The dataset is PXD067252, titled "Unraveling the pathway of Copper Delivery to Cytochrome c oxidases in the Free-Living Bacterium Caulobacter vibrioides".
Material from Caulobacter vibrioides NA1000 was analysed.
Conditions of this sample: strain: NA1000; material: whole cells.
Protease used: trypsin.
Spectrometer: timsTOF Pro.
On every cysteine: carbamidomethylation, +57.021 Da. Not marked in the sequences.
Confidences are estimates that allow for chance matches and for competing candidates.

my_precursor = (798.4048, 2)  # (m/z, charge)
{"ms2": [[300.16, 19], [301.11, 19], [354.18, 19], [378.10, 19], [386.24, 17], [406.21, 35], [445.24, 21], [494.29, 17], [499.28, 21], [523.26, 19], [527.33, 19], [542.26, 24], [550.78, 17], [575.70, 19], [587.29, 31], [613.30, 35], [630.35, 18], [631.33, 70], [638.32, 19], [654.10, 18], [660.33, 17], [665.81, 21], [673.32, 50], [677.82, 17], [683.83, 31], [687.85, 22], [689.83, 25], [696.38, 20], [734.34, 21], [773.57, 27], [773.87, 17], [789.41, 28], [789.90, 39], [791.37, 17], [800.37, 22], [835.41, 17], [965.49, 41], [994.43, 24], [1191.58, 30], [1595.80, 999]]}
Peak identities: 386.24 = b4+, 406.21 = y4+, 523.26 = b10-NH3++, 587.29 = b11-NH3++, 631.33 = y6+, 677.82 = y13++, 789.41 = prec-H2O++, 789.90 = prec-NH3++, 965.49 = b9+, 1595.80 = prec+
Best hit: IKGSQGEQHPQGAMK
ID confidence: good, 90%
Modifications: none
Molecular formula: C66H110N22O22S
Monoisotopic mass: 1594.7886 Da
Error: +4.1 ppm
Matched intensity: 66%
Bond coverage: 4 of 14
Organism: Caulobacter vibrioides